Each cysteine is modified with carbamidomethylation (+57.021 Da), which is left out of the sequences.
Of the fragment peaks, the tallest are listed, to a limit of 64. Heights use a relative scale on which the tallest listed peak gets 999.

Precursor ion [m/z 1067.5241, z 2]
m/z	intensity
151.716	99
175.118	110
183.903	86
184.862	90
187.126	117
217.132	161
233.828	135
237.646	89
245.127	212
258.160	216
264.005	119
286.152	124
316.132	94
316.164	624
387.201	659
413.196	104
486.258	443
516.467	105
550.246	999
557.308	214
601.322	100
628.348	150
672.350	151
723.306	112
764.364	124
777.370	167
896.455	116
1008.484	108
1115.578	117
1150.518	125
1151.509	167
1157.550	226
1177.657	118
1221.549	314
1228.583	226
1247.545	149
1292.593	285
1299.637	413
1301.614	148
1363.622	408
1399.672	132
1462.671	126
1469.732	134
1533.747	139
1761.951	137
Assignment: WVPFAAVAAANCVNIPM(+15.99)MR
ID confidence: 50%
Not ruled out: WVPFAAVAAANCVNIPMM(+15.99)R [50%]
The peaks do not settle the modification site.
Protein match: Sideroflexin-2 (SFXN2, Q96NB2)
Protein's organism: Homo sapiens
Precursor neutral mass: 2133.034 Da
Interpreted peaks for the leading candidate:
y1 175.118
a2 258.160
b2 286.152
int PFA 316.164
int PFAA 387.201
y4 550.246
int PFAAVA 557.308
b5 601.322
b6 672.350
y6 777.370
y9 1150.518
y9 isotope 1151.509
y10-CH4SO 1157.550
y10 1221.549
y11-CH4SO 1228.583
y11 1292.593
y12-CH4SO 1299.637
y12 1363.622
y13 1462.671
y14-CH4SO 1469.732
y14 1533.747

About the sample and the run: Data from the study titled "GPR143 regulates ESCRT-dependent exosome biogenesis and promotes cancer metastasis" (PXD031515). The sample originates from Homo sapiens. The data come from Q Exactive.